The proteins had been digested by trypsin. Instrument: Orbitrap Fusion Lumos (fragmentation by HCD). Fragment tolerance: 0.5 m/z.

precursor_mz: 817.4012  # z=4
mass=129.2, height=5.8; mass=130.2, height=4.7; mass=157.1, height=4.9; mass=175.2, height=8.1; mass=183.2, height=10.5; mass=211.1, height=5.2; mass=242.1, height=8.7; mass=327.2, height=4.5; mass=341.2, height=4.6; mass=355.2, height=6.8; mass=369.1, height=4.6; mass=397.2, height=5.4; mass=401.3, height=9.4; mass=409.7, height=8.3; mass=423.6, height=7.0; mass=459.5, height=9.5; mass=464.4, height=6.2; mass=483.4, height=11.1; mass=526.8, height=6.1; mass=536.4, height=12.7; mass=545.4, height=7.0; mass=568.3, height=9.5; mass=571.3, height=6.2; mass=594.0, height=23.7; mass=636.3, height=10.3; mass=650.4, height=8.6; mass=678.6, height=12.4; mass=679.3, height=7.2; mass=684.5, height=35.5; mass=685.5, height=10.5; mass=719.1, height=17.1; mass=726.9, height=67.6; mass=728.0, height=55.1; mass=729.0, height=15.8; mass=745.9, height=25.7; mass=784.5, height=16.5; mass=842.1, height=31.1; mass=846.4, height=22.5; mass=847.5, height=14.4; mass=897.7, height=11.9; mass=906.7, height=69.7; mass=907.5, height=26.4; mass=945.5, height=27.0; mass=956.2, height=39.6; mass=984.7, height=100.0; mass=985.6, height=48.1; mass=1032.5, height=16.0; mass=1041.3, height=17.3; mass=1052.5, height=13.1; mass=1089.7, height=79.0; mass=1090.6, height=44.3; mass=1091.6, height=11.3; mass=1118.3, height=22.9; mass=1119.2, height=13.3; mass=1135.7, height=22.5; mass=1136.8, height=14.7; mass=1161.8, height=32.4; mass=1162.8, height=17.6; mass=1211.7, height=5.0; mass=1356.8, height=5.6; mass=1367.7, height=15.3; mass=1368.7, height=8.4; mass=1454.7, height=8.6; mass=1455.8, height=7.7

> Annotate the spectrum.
{"984.7": "y18++", "1089.7": "y20++", "906.7": "y16++", "726.9": "y20+++", "956.2": "y17++", "684.5": "y12++", "1161.8": "y22++", "842.1": "y15++", "945.5": "b9", "745.9": "y21+++", "594.0": "b12++", "1118.3": "y21++", "846.4": "b8", "1041.3": "y19++", "1032.5": "b10", "1367.7": "y12", "847.5": "b8 isotope", "1052.5": "y9", "483.4": "y8++", "242.1": "b3-H2O", "1454.7": "y13", "650.4": "b13++", "1368.7": "y12 isotope", "175.2": "y1", "545.4": "b11++", "526.8": "y9++", "1356.8": "b14", "157.1": "y1-H2O"}

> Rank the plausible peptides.
TTGTRETVVSGPLGVEDISPSMSPDDKSFTR
Certainty: high
Alternatives: none found

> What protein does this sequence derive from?
TP53-binding protein 1 (Tp53bp1, P70399), residues 1405 to 1435; it is shared, with other genes numbering 1.